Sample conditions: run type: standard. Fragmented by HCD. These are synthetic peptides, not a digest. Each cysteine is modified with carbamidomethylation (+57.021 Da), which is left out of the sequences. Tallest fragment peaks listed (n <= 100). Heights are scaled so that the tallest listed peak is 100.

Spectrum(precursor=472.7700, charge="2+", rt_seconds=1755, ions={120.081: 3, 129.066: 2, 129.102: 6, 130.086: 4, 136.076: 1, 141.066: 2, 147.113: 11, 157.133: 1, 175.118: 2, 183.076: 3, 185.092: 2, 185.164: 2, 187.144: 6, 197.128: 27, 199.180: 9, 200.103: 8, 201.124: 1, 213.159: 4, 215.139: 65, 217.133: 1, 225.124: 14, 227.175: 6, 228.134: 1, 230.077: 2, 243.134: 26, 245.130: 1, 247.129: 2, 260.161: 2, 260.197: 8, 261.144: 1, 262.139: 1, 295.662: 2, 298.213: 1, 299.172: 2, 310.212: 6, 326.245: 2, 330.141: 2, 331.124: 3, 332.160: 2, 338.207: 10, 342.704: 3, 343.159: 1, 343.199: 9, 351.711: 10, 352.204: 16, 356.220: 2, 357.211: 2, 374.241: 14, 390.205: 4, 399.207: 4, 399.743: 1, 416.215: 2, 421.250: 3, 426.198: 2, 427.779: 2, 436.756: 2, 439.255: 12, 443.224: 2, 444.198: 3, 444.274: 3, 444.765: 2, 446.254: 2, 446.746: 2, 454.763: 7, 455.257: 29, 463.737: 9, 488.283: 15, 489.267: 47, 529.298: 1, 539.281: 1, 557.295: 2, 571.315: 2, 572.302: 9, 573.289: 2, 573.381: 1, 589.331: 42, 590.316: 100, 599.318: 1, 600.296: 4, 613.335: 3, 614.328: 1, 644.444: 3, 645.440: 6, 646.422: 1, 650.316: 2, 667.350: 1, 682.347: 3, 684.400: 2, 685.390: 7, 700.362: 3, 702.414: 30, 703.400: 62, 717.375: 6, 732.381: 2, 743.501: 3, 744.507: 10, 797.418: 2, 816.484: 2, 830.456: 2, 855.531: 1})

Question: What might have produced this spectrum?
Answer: ELLTNNLK (prob. 90%)

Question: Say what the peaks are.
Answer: y1-18 at 129.102, y1-17 at 130.086, y1 at 147.113, a2 at 215.139, b2-18 at 225.124, b2 at 243.134, y2 at 260.197, TNN internal at 330.141, b3-18 at 338.207, y6-18^2+ at 342.704, y6-17^2+ at 343.199, y6^2+ at 351.711, b3 at 356.220, y3-17 at 357.211, y3 at 374.241, y7-17^2+ at 399.743, b4-18 at 439.255, LTNN internal at 443.224, y4 at 488.283, y5-17 at 572.302, y5 at 589.331, y6-18 at 684.400, y6-17 at 685.390, y6 at 702.414

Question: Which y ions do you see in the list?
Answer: y1, y2, y3, y4, y5 and y6.

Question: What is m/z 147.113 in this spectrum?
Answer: Ion: y1. m/z: 147.113. Corresponds to the last residue (K), charge 1+.

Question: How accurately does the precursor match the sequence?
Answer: With a calculated m/z of 472.7742, the error comes to -8.9 ppm.